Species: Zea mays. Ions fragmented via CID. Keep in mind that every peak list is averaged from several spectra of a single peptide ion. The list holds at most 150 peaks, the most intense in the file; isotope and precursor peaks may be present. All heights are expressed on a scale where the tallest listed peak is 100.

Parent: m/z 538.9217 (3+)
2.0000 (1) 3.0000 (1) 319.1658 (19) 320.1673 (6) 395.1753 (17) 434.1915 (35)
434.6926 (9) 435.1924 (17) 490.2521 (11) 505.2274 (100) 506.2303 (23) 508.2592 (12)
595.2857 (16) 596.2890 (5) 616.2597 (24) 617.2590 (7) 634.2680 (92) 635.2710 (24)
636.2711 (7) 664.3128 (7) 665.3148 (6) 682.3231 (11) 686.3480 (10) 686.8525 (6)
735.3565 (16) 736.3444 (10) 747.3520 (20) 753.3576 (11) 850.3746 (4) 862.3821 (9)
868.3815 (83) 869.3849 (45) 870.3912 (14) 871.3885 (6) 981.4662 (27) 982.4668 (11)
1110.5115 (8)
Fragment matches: 319.1658 [y3+], 434.1915 [y4+], 505.2274 [y5+], 634.2680 [y6+], 747.3520 [y7+], 862.3821 [y8+], 395.1753 [b3+], 508.2592 [b4+], 595.2857 [b5+], 682.3231 [b6+], 753.3576 [b7+], 868.3815 [b8+], 981.4662 [b9+], 1110.5115 [b10+], 616.2597 [y6-H2O+], 490.2521 [b4-H2O+], 664.3128 [b6-H2O+], 735.3565 [b7-H2O+], 850.3746 [b8-H2O+], 320.1673 [y3+ 13C], 435.1924 [y4+ 13C], 506.2303 [y5+ 13C], 596.2890 [b5+ 13C], 617.2590 [y6-H2O+ 13C], 635.2710 [y6+ 13C], 636.2711 [y6+ 13C2], 665.3148 [b6-H2O+ 13C], 869.3849 [b8+ 13C], 870.3912 [b8+ 13C2], 871.3885 [b8+ 13C3], 982.4668 [b9+ 13C]
Peptide call: AWHLSSADLEADGSR [confident]
Mods: none
Bonds covered: 10 of 14
Order not fixed by the main ion series: A1-H3, G13-R15